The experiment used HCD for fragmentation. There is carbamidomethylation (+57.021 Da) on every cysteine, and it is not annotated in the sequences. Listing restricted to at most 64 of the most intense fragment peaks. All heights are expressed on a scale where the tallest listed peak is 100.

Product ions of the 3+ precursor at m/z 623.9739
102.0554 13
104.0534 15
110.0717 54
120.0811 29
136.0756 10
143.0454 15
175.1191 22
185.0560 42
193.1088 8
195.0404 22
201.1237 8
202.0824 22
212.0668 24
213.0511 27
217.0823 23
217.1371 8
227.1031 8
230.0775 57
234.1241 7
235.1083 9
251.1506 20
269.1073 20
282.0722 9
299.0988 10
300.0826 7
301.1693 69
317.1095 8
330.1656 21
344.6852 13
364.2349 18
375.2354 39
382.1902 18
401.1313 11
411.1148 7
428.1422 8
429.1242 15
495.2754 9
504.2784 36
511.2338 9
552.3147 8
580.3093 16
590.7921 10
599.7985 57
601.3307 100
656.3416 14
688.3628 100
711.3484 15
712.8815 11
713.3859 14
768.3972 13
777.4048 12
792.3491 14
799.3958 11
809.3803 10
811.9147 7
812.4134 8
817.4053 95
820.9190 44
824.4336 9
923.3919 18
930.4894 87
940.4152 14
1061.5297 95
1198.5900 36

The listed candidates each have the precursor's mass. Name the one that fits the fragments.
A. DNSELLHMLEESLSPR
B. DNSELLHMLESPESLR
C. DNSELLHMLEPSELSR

The peptide is DNSELLHMLESPESLR (B). Ion matches (b and y): 16 for A, 20 for B and 18 for C.

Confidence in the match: 99%
Ions assigned:
102.0554 → immonium E
104.0534 → immonium M
110.0717 → immonium H
175.1191 → y1
201.1237 → SL internal
202.0824 → a2
212.0668 → b2-H2O
213.0511 → b2-NH3
217.0823 → SE internal
227.1031 → PE internal
230.0775 → b2
251.1506 → LH internal
269.1073 → HM internal
299.0988 → b3-H2O
300.0826 → b3-NH3
301.1693 → y5(2+)
317.1095 → b3
330.1656 → SEL internal
344.6852 → y6(2+)
364.2349 → LLH internal
375.2354 → y3
382.1902 → LHM internal
428.1422 → b4-H2O
429.1242 → b4-NH3
495.2754 → LLHM internal
504.2784 → y4
511.2338 → HMLE internal
590.7921 → y10-H2O(2+)
599.7985 → y10(2+)
601.3307 → y5
656.3416 → y11(2+)
688.3628 → y6
712.8815 → y12(2+)
713.3859 → y12(2+) M+1
768.3972 → y13-H2O(2+)
777.4048 → y13(2+)
792.3491 → b7-NH3
799.3958 → y7-H2O
809.3803 → b7
811.9147 → y14-H2O(2+)
812.4134 → y14-NH3(2+)
817.4053 → y7
820.9190 → y14(2+)
923.3919 → b8-NH3
930.4894 → y8
940.4152 → b8
1061.5297 → y9
1198.5900 → y10